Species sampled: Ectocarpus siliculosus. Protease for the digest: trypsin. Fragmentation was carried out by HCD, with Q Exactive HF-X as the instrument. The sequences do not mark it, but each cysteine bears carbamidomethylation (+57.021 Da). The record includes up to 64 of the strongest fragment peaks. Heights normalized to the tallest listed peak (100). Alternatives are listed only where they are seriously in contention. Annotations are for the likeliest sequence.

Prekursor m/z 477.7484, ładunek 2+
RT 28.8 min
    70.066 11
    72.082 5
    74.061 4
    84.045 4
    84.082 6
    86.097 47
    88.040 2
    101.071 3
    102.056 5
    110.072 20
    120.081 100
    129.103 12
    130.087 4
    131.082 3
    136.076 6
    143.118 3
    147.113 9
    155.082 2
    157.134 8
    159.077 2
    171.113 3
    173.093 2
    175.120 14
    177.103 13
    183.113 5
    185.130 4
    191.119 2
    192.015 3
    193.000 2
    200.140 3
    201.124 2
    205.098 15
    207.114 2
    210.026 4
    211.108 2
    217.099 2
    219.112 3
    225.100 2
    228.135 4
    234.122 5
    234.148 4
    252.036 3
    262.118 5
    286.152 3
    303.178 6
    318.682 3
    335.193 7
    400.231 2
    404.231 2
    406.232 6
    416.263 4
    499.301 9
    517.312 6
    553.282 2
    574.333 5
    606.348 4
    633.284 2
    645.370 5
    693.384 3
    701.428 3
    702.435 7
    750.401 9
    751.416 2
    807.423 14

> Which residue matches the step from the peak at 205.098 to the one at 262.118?
gap=57.020; residue=glycine (G); residue mass=57.021

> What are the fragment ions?
Imm-F (120.081), Imm-L/I (86.097), b2 (205.098), y9 (807.423), a2 (177.103), y1-H2O (129.103), y8 (750.401), y1 (147.113), int. LA-CO (157.134), y3 (335.193), Imm-K-NH3 (84.082), y4 (406.232), b3 (262.118), int. SL-H2O (183.113), a3 (234.122), y2 (234.148), y1-NH3 (130.087), Imm-T (74.061), int. LA (185.130), y6 (606.348), y7 (693.384), int. SL (201.124), int. AT (173.093), int. AT-H2O (155.082)

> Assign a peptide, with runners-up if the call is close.
FGGSSLATSK [almost certain, 99%]

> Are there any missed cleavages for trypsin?
Count: 0.

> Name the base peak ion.
m/z 120.081 = Imm-F; the immonium ion of phenylalanine.

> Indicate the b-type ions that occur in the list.
b2 and b3.